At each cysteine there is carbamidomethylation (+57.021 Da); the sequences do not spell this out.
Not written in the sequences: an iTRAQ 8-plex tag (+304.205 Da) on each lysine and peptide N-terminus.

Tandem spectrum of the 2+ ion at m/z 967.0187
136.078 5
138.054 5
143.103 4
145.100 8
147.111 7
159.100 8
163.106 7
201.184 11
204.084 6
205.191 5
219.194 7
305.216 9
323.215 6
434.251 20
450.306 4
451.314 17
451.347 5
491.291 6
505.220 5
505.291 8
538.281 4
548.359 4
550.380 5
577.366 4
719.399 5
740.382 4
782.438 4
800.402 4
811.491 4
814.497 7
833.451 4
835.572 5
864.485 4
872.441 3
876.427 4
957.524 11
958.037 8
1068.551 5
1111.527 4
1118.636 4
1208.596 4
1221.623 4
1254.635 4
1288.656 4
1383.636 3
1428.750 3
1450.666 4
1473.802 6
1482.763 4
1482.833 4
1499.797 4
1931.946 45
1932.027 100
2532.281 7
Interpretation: EAFSESLWEVK (confidence 0.99)
Calculated mass: 1932.0454 Da | Cleavages seen: 6 of 10 | Taxon: Arachis hypogaea | Observed mass: 1932.023 Da
Labelled peaks: b_1 (434.25), y_1 (451.31), intact tag (305.22), b_2 (505.29), precursor-18(2+) (958.04), b_7 (1068.55), y_2 (550.38), b_8 (1254.64), b_10 (1482.76), y_10 (1499.80), b_9 (1383.64), y_9 (1428.75)

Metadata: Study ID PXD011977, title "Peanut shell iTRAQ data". Derived from Arachis hypogaea. Recorded for this sample: run type: fraction series; material: shell; extract: high-pH reversed-phase peptide fraction; itraq channels: mixed treatment conditions. Peptides were generated by digestion with trypsin. The measurements were made on TripleTOF 5600.